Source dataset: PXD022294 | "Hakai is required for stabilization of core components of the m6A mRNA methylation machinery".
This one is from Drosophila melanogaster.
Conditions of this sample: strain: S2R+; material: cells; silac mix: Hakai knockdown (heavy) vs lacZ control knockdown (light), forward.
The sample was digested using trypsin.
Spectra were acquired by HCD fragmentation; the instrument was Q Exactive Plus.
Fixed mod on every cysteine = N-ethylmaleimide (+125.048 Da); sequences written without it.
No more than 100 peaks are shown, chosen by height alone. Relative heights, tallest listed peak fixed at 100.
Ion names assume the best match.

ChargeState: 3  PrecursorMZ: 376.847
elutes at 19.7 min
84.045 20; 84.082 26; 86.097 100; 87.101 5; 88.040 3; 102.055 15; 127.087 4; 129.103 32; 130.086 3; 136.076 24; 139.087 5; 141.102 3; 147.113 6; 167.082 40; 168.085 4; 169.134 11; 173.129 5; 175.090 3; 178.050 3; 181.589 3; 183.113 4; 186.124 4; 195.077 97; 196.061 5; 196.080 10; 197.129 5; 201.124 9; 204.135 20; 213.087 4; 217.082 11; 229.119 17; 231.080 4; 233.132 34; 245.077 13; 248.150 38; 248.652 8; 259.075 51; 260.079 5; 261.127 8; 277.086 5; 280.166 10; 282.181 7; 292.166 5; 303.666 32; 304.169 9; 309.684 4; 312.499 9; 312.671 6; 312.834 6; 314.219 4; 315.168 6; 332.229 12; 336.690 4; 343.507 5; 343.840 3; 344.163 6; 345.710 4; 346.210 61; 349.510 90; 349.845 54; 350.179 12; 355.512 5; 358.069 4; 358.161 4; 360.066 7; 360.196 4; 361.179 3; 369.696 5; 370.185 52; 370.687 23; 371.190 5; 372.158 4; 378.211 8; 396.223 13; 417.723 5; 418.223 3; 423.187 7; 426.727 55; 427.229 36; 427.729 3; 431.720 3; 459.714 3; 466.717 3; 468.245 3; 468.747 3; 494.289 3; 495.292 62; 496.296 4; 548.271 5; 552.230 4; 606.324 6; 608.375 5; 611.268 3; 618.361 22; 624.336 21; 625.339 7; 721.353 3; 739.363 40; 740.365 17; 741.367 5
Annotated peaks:
84.045	imm E-H2O
84.082	imm K-NH3
86.097	imm L/I
87.101	imm L/I 13C
88.040	imm D
102.055	a1
129.103	y1-H2O
130.086	y1-NH3
136.076	imm Y
147.113	y1
186.124	y2-H2O
201.124	internal ID-CO
204.135	y2
213.087	b2-CH4SO
217.082	internal DE-CO
229.119	internal ID
233.132	internal M(+15.99)I-CO
245.077	internal DE
248.150	y4^2+
248.652	y4^2+ 13C
259.075	b2-H2O
260.079	b2-H2O 13C
261.127	internal M(+15.99)I
277.086	b2
292.166	internal YK
303.666	y5-H2O^2+
304.169	y5-H2O^2+ 13C
312.671	y5^2+
314.219	y3-H2O
332.229	y3
355.512	precursor-CH4SO^3+
358.161	internal IDE
361.179	y6-H2O^2+
370.185	y6^2+
370.687	y6^2+ 13C
371.190	y6^2+ 13C2
372.158	b3-H2O
417.723	y7-H2O^2+
418.223	y7-H2O^2+ 13C
426.727	y7^2+
427.229	y7^2+ 13C
427.729	y7^2+ 13C2
495.292	y4
496.296	y4 13C
606.324	y5-H2O
624.336	y5
625.339	y5 13C
721.353	y6-H2O
739.363	y6
740.365	y6 13C
741.367	y6 13C2
Match: EM(+15.99)IDEYKGK - 99%
Modified residues: oxidation on M2
Elemental formula: C48H77N11O18S
Share of listed intensity explained: 60%
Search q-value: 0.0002